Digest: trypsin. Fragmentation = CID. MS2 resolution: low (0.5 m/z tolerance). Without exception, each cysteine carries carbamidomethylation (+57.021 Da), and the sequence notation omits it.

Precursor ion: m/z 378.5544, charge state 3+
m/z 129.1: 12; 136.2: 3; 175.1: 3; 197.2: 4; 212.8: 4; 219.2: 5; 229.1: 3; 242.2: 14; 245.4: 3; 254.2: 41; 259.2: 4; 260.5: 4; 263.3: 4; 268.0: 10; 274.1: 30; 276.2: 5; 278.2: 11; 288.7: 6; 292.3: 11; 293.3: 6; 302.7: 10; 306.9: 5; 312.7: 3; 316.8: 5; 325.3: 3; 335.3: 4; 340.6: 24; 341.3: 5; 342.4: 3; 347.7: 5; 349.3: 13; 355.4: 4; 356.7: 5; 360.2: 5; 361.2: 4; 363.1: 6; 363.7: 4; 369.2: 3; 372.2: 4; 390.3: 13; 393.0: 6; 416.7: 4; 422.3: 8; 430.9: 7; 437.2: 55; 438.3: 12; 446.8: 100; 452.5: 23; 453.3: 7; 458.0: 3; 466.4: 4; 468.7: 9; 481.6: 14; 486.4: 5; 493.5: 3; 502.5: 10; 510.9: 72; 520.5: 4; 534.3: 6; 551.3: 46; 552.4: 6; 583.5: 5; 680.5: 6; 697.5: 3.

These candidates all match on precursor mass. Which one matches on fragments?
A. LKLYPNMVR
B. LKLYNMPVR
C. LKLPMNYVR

Pick C, LKLPMNYVR. The b and y ion matches total 9 for A, 10 for B and 18 for C.

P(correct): 99%
Explained peaks: 175.1 y1; 274.1 y2; 437.2 y3; 551.3 y4; 390.3 y6++; 446.8 y7++; 510.9 y8++; 242.2 b2; 292.3 b5++; 349.3 b6++; 438.3 y3 13C; 552.4 y4 13C